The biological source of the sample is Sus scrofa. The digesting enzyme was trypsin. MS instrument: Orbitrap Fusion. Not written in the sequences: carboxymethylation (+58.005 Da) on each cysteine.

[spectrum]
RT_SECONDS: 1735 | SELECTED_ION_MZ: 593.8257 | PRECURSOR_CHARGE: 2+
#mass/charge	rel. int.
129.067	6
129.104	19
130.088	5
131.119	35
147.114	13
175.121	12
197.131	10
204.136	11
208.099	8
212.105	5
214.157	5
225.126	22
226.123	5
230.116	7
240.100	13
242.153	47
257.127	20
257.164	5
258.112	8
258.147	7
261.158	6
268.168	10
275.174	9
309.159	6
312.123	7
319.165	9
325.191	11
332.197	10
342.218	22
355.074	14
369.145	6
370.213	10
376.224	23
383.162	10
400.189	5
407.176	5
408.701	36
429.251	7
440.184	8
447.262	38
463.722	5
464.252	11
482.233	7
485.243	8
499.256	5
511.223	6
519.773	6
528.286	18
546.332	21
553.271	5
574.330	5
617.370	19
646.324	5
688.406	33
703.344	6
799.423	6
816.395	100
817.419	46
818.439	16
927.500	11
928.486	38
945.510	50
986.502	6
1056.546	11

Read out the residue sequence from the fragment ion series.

At charge 2+, a precursor m/z of 593.8257 gives a neutral mass of 1185.637 Da.

We read the y series from the C-terminus, starting from water plus a proton (19.018):
y1 147.114: +128.096 = K
y2 275.174: +128.060 = Q
y3 376.224: +101.050 = T
y4 447.262: +71.038 = A
y5 546.332: +99.070 = V
y6 617.370: +71.038 = A
y7 688.406: +71.036 = A
y9 945.510: +257.104 = a gap that fits A + W, or E + Q (order open)
Gap from the last y ion to MH+: 241.13 = a gap that fits L/I + Q (order open)

Reading the b ions from the N-terminus, with a proton (1.007) as the start:
b2 242.153: +241.146 = a gap that fits L/I + Q (order open)
b3 370.213: +128.060 = Q
b4 499.256: +129.043 = E

Result: [241.146]QEAAVATQK, incomplete where a mass is shown.

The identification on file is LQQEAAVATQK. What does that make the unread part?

LQ weighs 241.143, for the gap of 241.146.
The peptide's calculated mass is 1185.635 Da.

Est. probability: 0.99
Interpreted peaks:
129.10: y1-H2O
130.09: y1-NH3
147.11: y1
212.11: internal TQ-H2O
214.16: a2
225.13: b2-NH3
230.12: internal TQ
240.10: internal QE-H2O
242.15: b2
257.13: internal QQ
257.16: y2-H2O
258.11: internal QE
258.15: y2-NH3
275.17: y2
342.22: a3
370.21: b3
376.22: y3
400.19: internal QEAA
429.25: y4-H2O
447.26: y4
464.25: y9-H2O^2
482.23: b4-NH3
499.26: b4
528.29: y10-H2O^2
546.33: y5
553.27: b5-NH3
617.37: y6
688.41: y7
927.50: y9-H2O
928.49: y9-NH3
945.51: y9
1056.55: y10-NH3